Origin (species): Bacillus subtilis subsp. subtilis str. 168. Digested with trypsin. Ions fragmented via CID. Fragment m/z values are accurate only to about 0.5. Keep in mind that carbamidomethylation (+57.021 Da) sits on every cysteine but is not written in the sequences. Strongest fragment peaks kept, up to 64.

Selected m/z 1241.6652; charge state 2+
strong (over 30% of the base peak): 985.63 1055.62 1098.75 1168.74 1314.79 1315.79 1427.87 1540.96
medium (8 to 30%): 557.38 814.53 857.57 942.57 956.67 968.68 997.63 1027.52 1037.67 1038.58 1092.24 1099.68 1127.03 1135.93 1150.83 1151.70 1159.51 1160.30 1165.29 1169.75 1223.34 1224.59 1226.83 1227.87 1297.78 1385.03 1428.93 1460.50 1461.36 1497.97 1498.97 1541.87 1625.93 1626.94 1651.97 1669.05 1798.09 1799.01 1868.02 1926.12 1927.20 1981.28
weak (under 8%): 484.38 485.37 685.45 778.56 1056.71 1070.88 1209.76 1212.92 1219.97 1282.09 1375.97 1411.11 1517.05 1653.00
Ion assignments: y7 (857.57) | y8 (985.63) | y9 (1098.75) | y10 (1227.87) | y11 (1314.79) | y12 (1427.87) | y13 (1540.96) | y14 (1669.05) | y15 (1798.09) | y17 (1926.12) | y19²⁺ (1092.24) | y20²⁺ (1135.93) | b5 (557.38) | b7 (685.45) | b8 (814.53) | b9 (942.57) | b10 (1055.62) | b11 (1168.74) | b14 (1497.97) | b15 (1625.93) | b17 (1868.02) | b18 (1981.28) | y4-H2O (484.38) | y4-NH3 (485.37) | y8-NH3 (968.68) | y10-H2O (1209.76) | y11-NH3 (1297.78) | y14-NH3 (1651.97) | b10-H2O (1037.67) | b11-H2O (1150.83) | b10+i (1056.71) | y9+i (1099.68) | b11+i (1169.75) | y11+i (1315.79) | y12+i (1428.93) | b14+i (1498.97) | y13+i (1541.87) | b15+i (1626.94) | y14-NH3+i (1653.00) | y15+i (1799.01) | y17+i (1927.20)
Putative peptide: VLSKEGAEQIISEIQNQLQNLK - near certain
Mods: none; Elemental formula: C107H184N30O37; Calculated mass: 2481.3439 Da; Error: -11.3 ppm; Intensity explained: 78%; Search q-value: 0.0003; Organism: Bacillus subtilis; Precursor neutral mass: 2481.316 Da